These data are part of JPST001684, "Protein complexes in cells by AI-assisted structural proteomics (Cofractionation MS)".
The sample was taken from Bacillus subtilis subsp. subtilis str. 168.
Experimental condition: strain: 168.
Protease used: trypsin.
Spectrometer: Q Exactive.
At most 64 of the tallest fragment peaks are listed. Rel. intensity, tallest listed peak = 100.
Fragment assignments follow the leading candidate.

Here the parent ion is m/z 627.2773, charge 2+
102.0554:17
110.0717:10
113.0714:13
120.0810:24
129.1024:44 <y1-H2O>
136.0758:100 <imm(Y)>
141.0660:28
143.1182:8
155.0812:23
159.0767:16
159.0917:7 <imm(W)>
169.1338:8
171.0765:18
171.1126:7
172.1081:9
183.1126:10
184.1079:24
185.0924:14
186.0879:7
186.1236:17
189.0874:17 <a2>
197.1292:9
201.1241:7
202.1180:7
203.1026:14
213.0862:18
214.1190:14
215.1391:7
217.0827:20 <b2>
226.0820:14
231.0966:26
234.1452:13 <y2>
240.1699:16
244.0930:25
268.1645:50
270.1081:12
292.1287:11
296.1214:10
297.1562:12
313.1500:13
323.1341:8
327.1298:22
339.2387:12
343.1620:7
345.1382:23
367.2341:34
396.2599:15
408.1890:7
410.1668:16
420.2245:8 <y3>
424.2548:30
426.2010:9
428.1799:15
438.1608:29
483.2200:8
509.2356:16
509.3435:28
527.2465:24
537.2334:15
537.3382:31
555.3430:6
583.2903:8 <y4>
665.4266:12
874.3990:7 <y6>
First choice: TDYYQYWSK
P(correct): 99%
Other contenders: n/a
Elemental formula: C60H76N12O18; Share of listed intensity explained: 20%; Backbone bonds with an ion: 5 of 8; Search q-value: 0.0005; From protein: Putative RNA methyltransferase YpsC (ypsC, P50840); Protein positions: 366-374; Residues the ladder does not order: T1-D2, Y4-Q5, S8-K9